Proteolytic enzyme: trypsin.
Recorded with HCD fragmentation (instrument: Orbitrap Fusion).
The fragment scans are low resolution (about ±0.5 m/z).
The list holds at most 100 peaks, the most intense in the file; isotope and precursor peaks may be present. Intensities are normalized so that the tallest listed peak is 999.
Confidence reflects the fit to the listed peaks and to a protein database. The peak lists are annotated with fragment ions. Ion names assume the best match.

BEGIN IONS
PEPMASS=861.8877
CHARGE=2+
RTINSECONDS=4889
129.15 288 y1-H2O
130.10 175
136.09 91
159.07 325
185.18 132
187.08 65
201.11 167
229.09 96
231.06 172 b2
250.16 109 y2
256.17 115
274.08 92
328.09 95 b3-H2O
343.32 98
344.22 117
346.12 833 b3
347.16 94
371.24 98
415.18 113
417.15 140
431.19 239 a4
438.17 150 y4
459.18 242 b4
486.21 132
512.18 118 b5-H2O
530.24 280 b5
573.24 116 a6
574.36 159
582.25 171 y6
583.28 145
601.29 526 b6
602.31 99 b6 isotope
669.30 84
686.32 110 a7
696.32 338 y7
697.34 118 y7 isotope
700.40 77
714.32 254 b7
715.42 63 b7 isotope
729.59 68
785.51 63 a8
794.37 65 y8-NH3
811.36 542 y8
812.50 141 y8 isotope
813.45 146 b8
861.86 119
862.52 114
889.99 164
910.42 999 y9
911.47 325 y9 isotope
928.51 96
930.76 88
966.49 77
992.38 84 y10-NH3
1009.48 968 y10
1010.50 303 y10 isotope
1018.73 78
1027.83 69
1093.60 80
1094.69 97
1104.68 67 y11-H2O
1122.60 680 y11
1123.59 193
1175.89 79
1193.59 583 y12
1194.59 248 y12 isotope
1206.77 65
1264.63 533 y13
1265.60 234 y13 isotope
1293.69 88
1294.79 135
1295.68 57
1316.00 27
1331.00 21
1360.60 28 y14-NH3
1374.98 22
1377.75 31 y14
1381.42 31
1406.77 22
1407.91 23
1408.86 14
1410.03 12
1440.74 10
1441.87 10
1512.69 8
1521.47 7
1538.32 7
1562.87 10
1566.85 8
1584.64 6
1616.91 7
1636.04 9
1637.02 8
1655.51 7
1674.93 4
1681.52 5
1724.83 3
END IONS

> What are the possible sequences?
DDDIAALVVDNGSGMCK
How sure: 99%

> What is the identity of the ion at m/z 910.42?
The signal at m/z 910.42 corresponds to y9, namely the last 9 residues (VDNGSGMCK), charge 1+.

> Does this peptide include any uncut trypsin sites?
It has none.

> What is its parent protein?
Actin, cytoplasmic 1 (Actb, P60710), residues 2 to 18.